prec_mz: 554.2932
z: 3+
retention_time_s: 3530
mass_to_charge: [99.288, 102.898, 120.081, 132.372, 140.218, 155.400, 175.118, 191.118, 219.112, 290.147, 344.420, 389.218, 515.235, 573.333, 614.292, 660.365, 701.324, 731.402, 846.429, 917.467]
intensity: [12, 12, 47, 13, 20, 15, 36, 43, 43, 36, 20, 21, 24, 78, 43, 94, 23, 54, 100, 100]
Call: FAAVGNALADASGEVIR
Certainty: very strong
Modified residues: none; Molecular formula: C72H117N21O24; Error: -0.2 ppm; Intensity explained: 83%; Cleavages seen: 9 of 16; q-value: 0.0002; Protein match: Bifunctional phosphatase IMPL2, chloroplastic (HISN7, Q6NPM8); Residues: 86-102; Precursor neutral mass: 1659.858 Da; Order not fixed by the main ion series: F1-A2, G5-L8, G13-I16
Annotated peaks: 120.081 imm F; 175.118 y1; 191.118 a2; 219.112 b2; 290.147 b3; 389.218 b4; 573.333 y5; 614.292 b7-NH3; 660.365 y6; 731.402 y7; 846.429 y8; 917.467 y9

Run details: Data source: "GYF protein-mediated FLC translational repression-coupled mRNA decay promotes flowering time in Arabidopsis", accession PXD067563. The analysed material came from Arabidopsis thaliana. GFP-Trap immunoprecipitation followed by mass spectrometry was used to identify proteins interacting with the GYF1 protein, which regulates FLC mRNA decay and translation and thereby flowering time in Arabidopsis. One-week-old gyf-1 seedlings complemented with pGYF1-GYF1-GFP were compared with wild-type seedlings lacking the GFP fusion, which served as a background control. Conditions of this sample: material: seedlings; time: 1 week old; genotype: gyf-1 complemented with pGYF1-GYF1-GFP; treatment: GFP-Trap pull-down; extract: GFP-Trap immunoprecipitate, on-bead digest. For digestion, trypsin was used. MS instrument: Orbitrap Eclipse | fragmentation: HCD.